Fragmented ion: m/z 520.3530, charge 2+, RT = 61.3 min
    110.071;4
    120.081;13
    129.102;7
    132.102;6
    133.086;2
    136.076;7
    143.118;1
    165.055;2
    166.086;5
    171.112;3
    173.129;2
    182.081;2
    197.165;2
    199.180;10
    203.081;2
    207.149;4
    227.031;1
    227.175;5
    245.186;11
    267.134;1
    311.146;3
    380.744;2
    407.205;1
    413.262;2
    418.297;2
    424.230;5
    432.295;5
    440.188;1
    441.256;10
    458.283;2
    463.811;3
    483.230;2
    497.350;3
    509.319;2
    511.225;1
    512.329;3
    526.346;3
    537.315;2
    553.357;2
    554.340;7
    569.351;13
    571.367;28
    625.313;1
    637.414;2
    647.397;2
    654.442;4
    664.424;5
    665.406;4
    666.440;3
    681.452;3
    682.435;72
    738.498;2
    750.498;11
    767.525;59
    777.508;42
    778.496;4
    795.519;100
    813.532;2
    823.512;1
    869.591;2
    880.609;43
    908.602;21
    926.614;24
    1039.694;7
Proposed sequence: IGNRLKLLL (99%)
Theoretical neutral mass: 1038.6913 Da | Precursor mass error: +0.1 ppm | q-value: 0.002 | Protein match: Nesprin-1 (SYNE1, Q8NF91) | Observed mass: 1038.691 Da
Fragment assignments: 132.102 y1, 245.186 y2, 869.591 y7, 926.614 y8, 463.811 y8^2+, 171.112 b2, 441.256 b4, 554.340 b5, 682.435 b6, 795.519 b7, 908.602 b8, 227.175 y2-18, 424.230 b4-17, 537.315 b5-17, 664.424 b6-18, 665.406 b6-17, 777.508 b7-18, 778.496 b7-17, 143.118 a2, 413.262 a4, 526.346 a5, 654.442 a6, 767.525 a7, 880.609 a8, 1039.694 p, 512.329 int(NRLK)

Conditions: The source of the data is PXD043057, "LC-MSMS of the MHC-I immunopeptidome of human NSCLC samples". In terms of species, the sample is from Homo sapiens. Conditions of this sample: material: lung tumor tissue; clinical group: non-small cell lung carcinoma; extract: MHC class I immunoprecipitation (W6/32), eluted peptides. Data were acquired on peptides that had not been treated with a protease. The instrument was orbitrap.